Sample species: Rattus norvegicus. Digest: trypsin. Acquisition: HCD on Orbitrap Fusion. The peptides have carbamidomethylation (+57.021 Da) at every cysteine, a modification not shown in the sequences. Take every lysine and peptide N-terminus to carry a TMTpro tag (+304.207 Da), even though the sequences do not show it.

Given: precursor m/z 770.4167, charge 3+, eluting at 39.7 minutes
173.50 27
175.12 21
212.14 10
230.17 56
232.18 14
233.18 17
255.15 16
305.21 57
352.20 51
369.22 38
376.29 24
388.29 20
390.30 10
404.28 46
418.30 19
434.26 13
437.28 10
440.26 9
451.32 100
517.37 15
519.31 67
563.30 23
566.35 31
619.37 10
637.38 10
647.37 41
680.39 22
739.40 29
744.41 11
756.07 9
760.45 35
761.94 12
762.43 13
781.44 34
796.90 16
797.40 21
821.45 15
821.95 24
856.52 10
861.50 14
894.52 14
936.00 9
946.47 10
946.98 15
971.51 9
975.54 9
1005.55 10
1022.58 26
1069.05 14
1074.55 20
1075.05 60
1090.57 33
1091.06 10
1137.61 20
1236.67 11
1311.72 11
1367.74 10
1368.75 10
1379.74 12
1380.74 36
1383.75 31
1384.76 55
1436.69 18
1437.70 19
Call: IVAERPGTNSTGPGPMAPPR
Confidence: strong, 90%
Next best: none found
Mods: only the fixed ones
Calculated monoisotopic mass: 2308.2282 Da
Precursor mass error: +0.0 ppm
Explained intensity: 27%
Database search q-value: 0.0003
Precursor neutral mass: 2308.228 Da
Interpreted peaks: 175.12 is y1, 255.15 is y2-17, 305.21 is whole tag, 352.20 is y3-17, 369.22 is y3, 390.30 is a1, 418.30 is b1, 437.28 is b5^2, 440.26 is y4, 517.37 is b2, 744.41 is b12^2, 796.90 is y16^2, 797.40 is y16^2 M+1, 821.45 is b14^2, 821.95 is b14^2 M+1, 856.52 is b5-17, 946.47 is y19^2, 946.98 is y19^2 M+1, 1436.69 is y15, 1437.70 is y15 M+1